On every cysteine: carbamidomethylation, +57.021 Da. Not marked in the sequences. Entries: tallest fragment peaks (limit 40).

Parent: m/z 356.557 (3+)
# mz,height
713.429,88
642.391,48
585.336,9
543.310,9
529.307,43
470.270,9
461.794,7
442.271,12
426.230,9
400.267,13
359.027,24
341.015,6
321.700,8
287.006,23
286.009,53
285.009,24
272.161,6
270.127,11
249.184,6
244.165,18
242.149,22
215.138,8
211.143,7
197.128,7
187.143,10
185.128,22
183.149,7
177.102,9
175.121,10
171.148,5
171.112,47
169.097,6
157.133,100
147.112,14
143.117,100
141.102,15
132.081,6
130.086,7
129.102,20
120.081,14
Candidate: ALGLALERPK
Confidence in the match: very strong, 99%
Chemical formula: C48H86N14O13
Calculated monoisotopic mass: 1066.6499 Da
Cleavages seen: 8 of 9
Neutral mass: 1066.649 Da
Stretches of unproven order: A1-L2
Annotation:
147.112: y1
244.165: y2
400.267: y3
529.307: y4
642.391: y5
321.700: y5^2
713.429: y6
442.271: y8^2
185.128: b2
242.149: b3
129.102: y1-H2O
130.086: y1-NH3
157.133: a2
143.117: int(LG-CO)
171.112: int(LG)
470.270: int(ALER)

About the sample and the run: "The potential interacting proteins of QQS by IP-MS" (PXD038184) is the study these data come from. Sample organism: Arabidopsis thaliana. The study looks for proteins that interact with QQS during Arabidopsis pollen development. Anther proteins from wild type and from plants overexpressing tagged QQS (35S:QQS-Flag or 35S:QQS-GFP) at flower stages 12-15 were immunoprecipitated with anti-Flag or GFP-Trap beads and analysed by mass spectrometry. The protein sample was treated with trypsin for digestion. MS2 spectra: HCD, acquired on LTQ.